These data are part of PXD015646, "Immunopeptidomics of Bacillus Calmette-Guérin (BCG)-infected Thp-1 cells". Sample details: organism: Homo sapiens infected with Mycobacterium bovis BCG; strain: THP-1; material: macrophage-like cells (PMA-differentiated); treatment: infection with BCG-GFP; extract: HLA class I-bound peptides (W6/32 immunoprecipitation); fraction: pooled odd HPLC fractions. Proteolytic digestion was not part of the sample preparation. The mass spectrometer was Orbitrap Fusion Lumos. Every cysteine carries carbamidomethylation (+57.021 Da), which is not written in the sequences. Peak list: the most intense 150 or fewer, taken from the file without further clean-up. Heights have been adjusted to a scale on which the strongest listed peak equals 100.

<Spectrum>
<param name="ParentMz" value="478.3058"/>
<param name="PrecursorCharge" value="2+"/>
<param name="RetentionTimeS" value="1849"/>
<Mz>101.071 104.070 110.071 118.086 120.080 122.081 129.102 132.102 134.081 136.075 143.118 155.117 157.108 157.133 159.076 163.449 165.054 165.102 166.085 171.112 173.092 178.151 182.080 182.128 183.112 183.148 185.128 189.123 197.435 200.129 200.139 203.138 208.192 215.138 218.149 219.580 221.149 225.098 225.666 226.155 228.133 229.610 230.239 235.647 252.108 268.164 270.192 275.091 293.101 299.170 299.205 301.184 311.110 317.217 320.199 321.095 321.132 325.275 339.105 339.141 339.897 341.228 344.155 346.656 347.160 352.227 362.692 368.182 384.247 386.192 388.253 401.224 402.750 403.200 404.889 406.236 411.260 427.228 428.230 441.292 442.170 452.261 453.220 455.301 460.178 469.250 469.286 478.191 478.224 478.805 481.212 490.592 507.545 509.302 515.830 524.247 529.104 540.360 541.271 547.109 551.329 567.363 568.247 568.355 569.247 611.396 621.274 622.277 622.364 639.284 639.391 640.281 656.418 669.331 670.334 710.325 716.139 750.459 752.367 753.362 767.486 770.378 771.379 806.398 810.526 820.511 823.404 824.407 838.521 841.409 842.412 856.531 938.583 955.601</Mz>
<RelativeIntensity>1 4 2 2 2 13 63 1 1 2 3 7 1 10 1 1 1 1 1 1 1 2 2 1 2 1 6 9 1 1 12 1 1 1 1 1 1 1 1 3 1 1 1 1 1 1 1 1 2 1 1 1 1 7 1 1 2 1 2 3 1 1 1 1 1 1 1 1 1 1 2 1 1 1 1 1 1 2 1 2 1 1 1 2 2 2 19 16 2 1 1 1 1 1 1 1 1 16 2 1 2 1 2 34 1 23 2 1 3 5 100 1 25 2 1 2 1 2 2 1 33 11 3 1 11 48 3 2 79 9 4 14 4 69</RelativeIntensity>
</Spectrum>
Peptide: RLAQVAKAV
Reliability: probable
Mods: none; Molecular formula: C42H78N14O11; Error: -0.4 ppm; Bond coverage: 7 of 8; Neutral mass: 954.597 Da
Interpreted peaks: 101.071 (immonium Q) | 118.086 (y1) | 157.133 (int. LA-CO) | 171.112 (y2-H2O) | 185.128 (int. LA) | 189.123 (y2) | 200.139 (int. AK) | 228.133 (int. QV) | 270.192 (b2) | 299.170 (int. AQV) | 299.205 (y3-H2O) | 317.217 (y3) | 320.199 (b6^2) | 341.228 (b3) | 384.247 (b7^2) | 388.253 (y4) | 441.292 (a4) | 452.261 (b4-NH3) | 469.286 (b4) | 540.360 (a5) | 551.329 (b5-NH3) | 568.355 (b5) | 611.396 (a6) | 622.364 (b6-NH3) | 639.391 (b6) | 750.459 (b7-NH3) | 767.486 (b7) | 810.526 (a8) | 820.511 (b8-H2O) | 838.521 (b8) | 955.601 (precursor)